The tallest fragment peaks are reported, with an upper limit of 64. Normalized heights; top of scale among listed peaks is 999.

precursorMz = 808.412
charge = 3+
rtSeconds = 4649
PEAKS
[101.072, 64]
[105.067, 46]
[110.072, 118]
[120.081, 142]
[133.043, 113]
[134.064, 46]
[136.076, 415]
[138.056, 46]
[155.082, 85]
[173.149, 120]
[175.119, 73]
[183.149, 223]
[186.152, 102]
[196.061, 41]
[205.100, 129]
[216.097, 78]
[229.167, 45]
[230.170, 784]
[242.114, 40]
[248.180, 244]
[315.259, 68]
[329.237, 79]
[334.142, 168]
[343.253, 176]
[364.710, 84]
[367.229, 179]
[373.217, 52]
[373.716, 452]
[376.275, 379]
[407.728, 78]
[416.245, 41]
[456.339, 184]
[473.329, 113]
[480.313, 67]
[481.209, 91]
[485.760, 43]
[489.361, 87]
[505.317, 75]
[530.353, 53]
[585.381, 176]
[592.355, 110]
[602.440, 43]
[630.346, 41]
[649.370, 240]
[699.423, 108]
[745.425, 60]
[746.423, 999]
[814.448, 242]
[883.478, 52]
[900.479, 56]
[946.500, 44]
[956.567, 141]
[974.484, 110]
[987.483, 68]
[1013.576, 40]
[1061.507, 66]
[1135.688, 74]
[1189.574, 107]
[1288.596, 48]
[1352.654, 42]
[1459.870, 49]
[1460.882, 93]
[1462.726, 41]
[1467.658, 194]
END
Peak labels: 101.072 -> immonium Q, 133.043 -> immonium C(cam), 136.076 -> immonium Y, 155.082 -> int. PG, 216.097 -> int. SQ, 230.170 -> tag ion, 242.114 -> int. PGS, 315.259 -> a1+, 343.253 -> b1+, 364.710 -> y5-H2O++, 373.716 -> y5++, 376.275 -> y1+, 456.339 -> b2+, 505.317 -> y2+, 585.381 -> b3+, 592.355 -> y3+, 649.370 -> y4+, 699.423 -> b4+, 746.423 -> y5+, 814.448 -> b5+, 956.567 -> y7+, 974.484 -> b6+, 1061.507 -> b7+, 1189.574 -> b8+, 1467.658 -> b10+
Sequence: [+229.1629]-ILENDC[+57.0215]SQYDPIPGSEK[+229.1629]
Assignment confidence: 0.99
Competing matches: none in contention
Formula: C99[13C]8H169N23[15N]2O36S
Monoisotopic mass: 2422.2092 Da
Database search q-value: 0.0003
Protein: Complement component 8, alpha polypeptide (C8A, Q2KIH5)
Protein positions: 138-154
Species: Bos taurus
Observed mass: 2422.214 Da

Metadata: The sample analysed here came from Bos taurus. Conditions of this sample: strain: Holstein; material: blood plasma. Peptides were generated by digestion with trypsin. Data acquired on Q Exactive Plus.